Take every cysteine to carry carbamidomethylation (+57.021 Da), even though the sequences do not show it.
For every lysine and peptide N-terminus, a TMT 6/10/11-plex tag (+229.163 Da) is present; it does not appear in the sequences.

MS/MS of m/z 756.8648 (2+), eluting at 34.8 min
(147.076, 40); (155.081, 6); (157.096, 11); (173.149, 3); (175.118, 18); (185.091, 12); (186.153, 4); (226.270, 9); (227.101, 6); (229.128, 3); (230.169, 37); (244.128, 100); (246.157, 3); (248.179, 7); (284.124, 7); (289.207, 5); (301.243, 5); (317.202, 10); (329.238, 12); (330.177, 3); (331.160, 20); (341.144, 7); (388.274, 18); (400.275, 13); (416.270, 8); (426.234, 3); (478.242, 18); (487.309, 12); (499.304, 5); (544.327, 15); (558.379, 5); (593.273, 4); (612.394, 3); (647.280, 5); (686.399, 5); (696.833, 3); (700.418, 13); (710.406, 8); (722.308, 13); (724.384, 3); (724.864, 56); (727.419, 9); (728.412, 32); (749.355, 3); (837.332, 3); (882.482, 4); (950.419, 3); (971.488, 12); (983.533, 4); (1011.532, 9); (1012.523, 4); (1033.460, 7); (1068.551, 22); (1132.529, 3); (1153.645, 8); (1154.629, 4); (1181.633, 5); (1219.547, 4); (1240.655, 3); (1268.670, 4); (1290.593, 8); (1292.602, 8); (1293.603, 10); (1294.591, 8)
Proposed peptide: SVM[+15.9949]IDEDMTAR
Est. probability: 99%
Modifications: oxidation on M3
Calculated monoisotopic mass: 1511.7163 Da
Error: -0.8 ppm
Explained intensity: 33%
Source protein: Scaffold protein ILK (ILK, Q13418)
Residues: 324-334
Species: Homo sapiens
Assigned peaks: y(1) = 175.118, y(2) = 246.157, y(4) = 478.242, y(5) = 593.273, y(6) = 722.308, y(7) = 837.332, y(8) = 950.419, b(1) = 317.202, b(2) = 416.270, y(2)-NH3 = 229.128, y(3)-NH3 = 330.177, y(9)-CH4SO = 1033.460, y(10)-CH4SO = 1132.529, b(3)-CH4SO = 499.304, b(5)-CH4SO = 727.419, b(7)-CH4SO = 971.488, a(1) = 289.207, a(2) = 388.274, p-CH4SO(2+) = 724.864, whole tag = 230.169

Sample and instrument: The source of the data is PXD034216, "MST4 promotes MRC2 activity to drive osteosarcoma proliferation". In terms of species, the sample is from Homo sapiens. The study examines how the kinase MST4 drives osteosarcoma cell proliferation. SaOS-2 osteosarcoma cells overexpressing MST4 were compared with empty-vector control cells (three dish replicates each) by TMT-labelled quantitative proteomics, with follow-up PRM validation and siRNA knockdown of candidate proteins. Sample conditions: strain: SaOS-2; material: osteosarcoma cells; tmt mix: MST4 overexpression and empty vector control, three replicates each. enzyme=trypsin. The peptide ions were fragmented by HCD; the mass spectrometer was Orbitrap Fusion.